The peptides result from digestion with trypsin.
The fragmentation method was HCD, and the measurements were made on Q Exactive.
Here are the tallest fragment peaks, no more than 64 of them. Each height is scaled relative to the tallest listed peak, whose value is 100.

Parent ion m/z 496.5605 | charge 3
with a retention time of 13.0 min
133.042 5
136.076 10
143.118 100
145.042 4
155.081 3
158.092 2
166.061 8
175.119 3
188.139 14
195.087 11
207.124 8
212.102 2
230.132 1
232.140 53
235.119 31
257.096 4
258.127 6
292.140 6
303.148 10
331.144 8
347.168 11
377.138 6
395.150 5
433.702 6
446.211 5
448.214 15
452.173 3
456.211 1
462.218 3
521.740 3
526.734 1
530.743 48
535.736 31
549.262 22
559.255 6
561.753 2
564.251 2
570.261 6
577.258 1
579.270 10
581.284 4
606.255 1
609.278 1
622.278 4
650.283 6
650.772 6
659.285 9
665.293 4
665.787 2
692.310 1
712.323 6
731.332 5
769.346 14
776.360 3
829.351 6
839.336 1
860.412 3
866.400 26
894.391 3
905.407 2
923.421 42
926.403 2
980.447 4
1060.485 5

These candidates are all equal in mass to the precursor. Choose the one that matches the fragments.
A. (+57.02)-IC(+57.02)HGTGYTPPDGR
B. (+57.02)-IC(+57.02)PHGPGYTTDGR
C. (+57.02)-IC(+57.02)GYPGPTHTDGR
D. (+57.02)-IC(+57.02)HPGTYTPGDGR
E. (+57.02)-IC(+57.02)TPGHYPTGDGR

Which one? B, (+57.02)-IC(+57.02)PHGPGYTTDGR.

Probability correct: 0.85
Interpreted peaks: 133.04 imm. C(cam) | 136.08 imm. Y | 143.12 a1+ | 155.08 int GP | 158.09 y1-NH3+ | 175.12 y1+ | 195.09 int HG | 207.12 int PH-CO | 212.10 int GPG | 232.14 y2+ | 235.12 int PH | 292.14 int PHG | 303.15 a2+ | 331.14 b2+ | 347.17 y3+ | 395.15 int C(+57.02)PH | 433.70 y8++ | 446.21 int PHGPG | 448.21 y4+ | 452.17 int C(+57.02)PHG | 462.22 y9++ | 521.74 y10-H2O++ | 530.74 y10++ | 549.26 y5+ | 570.26 y11-H2O++ | 579.27 y11++ | 609.28 int PHGPGY | 622.28 b5+ | 650.28 y12-H2O++ | 650.77 y12-NH3++ | 659.29 y12++ | 712.32 y6+ | 769.35 y7+ | 866.40 y8+ | 905.41 y9-H2O+ | 923.42 y9+ | 1060.49 y10+